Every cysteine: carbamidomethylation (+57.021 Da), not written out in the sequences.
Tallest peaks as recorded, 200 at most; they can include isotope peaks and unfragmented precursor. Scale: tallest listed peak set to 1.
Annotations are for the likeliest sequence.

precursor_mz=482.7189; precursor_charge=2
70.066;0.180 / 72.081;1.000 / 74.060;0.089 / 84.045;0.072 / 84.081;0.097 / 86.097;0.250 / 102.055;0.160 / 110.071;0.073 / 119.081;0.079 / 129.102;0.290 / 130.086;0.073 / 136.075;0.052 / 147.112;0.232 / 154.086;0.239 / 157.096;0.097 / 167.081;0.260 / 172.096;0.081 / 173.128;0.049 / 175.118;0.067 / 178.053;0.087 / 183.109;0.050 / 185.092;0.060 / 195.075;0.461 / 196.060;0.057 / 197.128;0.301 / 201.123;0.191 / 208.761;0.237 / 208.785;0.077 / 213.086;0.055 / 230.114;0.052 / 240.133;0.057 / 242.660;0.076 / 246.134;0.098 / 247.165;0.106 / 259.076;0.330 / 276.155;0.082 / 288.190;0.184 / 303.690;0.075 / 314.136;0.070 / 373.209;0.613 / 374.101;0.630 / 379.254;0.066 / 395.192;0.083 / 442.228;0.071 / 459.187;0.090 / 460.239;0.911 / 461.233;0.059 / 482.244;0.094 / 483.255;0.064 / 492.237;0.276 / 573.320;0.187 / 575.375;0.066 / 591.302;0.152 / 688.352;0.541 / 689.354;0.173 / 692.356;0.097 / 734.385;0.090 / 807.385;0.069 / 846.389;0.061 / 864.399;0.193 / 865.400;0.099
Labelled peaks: y1 at 147.112, y2 at 276.155, y3 at 373.209, y4 at 460.239, y5 at 573.320, y6 at 688.352, y1-H2O at 129.102, y1-NH3 at 130.086, y4-H2O at 442.228, b2-CH4SO at 213.086, b2-H2O at 259.076, b3-H2O at 374.101, a1 at 102.055, internal SP-H2O at 167.081, internal IS-CO at 173.128, internal SP at 185.092, internal IS at 201.123, internal SPE at 314.136, immonium P at 70.066, immonium E-H2O at 84.045, immonium K-NH3 at 84.081, immonium L/I at 86.097, y6+i at 689.354
Likeliest peptide: EM[Oxidation]DISPEK
Estimated confidence: 99%
Other contenders: none
Modified residues: oxidation on M2
Chemical formula: C39H65N9O17S
Bond coverage: 6 of 7
Protein's organism: Amycolatopsis mediterranei
Precursor neutral mass: 963.423 Da
Order not fixed by the main ion series: E1-M2
Probably co-isolated: VGDTVTSER (2+), giving b2 at 157.096, y1 at 175.118, y4 at 492.237, y6 at 692.356, y7 at 807.385, y8 at 864.399

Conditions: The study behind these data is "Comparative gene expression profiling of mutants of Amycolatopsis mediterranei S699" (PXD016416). Biological source: Amycolatopsis mediterranei S699. Sample conditions: material: cells. The digestion used trypsin. The instrument in this experiment was Q Exactive.